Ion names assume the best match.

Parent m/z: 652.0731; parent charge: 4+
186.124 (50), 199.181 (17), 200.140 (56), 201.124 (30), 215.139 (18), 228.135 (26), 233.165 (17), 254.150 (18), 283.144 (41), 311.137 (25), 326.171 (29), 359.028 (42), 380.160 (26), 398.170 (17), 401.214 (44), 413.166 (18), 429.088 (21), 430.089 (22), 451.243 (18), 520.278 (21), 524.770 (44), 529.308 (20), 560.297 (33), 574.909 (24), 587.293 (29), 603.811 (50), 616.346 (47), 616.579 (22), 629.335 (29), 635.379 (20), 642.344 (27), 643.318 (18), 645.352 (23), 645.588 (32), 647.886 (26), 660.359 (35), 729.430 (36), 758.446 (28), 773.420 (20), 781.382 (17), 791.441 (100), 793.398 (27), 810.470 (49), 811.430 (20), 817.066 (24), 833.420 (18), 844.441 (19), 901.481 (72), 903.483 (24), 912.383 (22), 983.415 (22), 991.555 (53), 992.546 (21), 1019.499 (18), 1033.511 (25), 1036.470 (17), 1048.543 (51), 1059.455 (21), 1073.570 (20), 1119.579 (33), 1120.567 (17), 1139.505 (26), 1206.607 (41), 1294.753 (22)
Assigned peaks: {"401.214": "y3 +PER", "529.308": "y4 +K", "616.346": "y5 +S", "729.430": "y6 +L", "844.441": "y7 +D", "901.481": "y8 +G", "451.243": "y8++", "1048.543": "y9 +F", "524.770": "y9++", "1119.579": "y10 +A", "560.297": "y10++", "1206.607": "y11 +S", "603.811": "y11++", "660.359": "y12++ +L", "793.398": "y21+++", "817.066": "y22+++ +A", "228.135": "b2 +[Carbamidomethyl]-VA", "1139.505": "b10", "200.140": "a2"}
ID: [Carbamidomethyl]-VASILHDDC[Carbamidomethyl]AFLSAFGDLSKPER
Chance of being right: 40%
Not ruled out: VASILH[Carbamidomethyl]DDC[Carbamidomethyl]AFLSAFGDLSKPER (confidence 10%); VASILHDD[Carbamidomethyl]C[Carbamidomethyl]AFLSAFGDLSKPER (confidence 10%); VASILHD[Carbamidomethyl]DC[Carbamidomethyl]AFLSAFGDLSKPER (confidence 10%); another sequence or form (confidence 30%)
Too few site-determining ions to place the modification firmly.
Precursor neutral mass: 2604.263 Da

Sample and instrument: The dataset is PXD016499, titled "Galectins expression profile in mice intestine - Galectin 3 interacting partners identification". Organism of origin: Mus musculus. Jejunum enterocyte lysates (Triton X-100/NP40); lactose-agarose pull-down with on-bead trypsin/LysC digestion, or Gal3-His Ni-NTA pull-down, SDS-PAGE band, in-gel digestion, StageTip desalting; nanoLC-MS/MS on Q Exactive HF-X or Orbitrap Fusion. Sample conditions: strain: C57BL/6; material: jejunum enterocytes. Peptides were produced with trypsin as the protease. Dissociation method: HCD.